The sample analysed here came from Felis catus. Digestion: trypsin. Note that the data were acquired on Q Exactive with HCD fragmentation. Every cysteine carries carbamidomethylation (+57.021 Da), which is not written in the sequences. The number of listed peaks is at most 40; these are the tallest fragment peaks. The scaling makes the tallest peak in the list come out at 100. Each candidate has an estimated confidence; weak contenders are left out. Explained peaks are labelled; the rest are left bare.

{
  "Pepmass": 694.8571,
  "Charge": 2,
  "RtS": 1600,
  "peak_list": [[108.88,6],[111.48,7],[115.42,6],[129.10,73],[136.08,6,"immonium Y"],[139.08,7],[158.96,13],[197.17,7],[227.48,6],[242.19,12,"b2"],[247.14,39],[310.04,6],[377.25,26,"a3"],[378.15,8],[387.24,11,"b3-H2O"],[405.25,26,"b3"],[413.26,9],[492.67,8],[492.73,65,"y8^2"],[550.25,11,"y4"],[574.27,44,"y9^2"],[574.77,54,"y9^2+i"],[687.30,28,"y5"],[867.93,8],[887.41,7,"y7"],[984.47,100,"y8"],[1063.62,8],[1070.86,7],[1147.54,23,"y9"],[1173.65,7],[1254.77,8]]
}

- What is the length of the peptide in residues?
  11 amino acid residues.

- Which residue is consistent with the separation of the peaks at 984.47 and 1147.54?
  The peaks are 163.07 apart, matching tyrosine (Y) with residue mass 163.06.

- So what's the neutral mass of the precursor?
  Mass (neutral) 1387.700 Da, computed as (m/z − 1.00728) × 2.

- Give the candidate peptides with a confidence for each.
  KIYPTVHCQSR [confident, 99%]

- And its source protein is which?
  Cystatin kininogen-type domain-containing protein (KNG1, A0ABI7ZEX4), residues 363 to 373.